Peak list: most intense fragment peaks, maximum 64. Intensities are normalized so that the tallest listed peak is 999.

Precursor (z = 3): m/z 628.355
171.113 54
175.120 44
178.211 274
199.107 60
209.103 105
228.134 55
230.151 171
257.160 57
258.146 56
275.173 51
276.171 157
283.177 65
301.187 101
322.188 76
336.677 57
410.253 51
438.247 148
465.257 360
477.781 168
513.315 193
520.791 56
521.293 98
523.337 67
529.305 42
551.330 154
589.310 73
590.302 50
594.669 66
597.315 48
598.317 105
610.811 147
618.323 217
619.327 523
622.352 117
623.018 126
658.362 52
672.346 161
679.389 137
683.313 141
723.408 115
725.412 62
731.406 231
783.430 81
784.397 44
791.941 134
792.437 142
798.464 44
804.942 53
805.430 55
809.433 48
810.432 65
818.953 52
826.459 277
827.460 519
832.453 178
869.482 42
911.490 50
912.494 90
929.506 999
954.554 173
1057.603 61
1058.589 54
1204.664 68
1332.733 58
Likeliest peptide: TKAHIQFKPTLSQQQK
Confidence: high, 99%
Not ruled out: none close
Share of listed intensity explained: 69%
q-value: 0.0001
Fragment assignments: {"171.11": "internal PT-CO", "199.11": "internal PT", "209.10": "internal AH", "230.15": "b(2)", "257.16": "y(2)-H2O", "258.15": "y(2)-NH3", "275.17": "y(2)", "276.17": "b(5)^2", "283.18": "b(3)-H2O", "301.19": "b(3)", "322.19": "internal AHI", "410.25": "a(4)", "438.25": "b(4)", "465.26": "y(8)^2", "477.78": "b(8)^2", "520.79": "y(9)-NH3^2", "523.34": "a(5)", "529.31": "y(9)^2", "551.33": "b(5)", "618.32": "y(5)", "622.35": "precursor-H2O^3", "658.36": "y(11)-NH3^2", "679.39": "b(6)", "723.41": "y(12)^2", "731.41": "y(6)", "783.43": "y(13)-NH3^2", "791.94": "y(13)^2", "792.44": "y(13)^2 M+1", "798.46": "a(7)", "804.94": "b(14)^2", "809.43": "b(7)-NH3", "818.95": "y(14)-NH3^2", "826.46": "b(7)", "827.46": "y(14)^2", "832.45": "y(7)", "911.49": "y(8)-H2O", "929.51": "y(8)", "954.55": "b(8)", "1057.60": "y(9)", "1204.66": "y(10)", "1332.73": "y(11)"}

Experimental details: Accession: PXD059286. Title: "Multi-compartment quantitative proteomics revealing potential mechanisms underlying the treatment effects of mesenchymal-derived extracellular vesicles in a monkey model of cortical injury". Biological source: Macaca mulatta. Recorded for this sample: material: depleted plasma; health: cortical injury of primary motor cortex; time: 14 days after injury (before second infusion). Cleavage enzyme: trypsin. For these measurements the instrument was Orbitrap Fusion Lumos and fragmentation was done by HCD.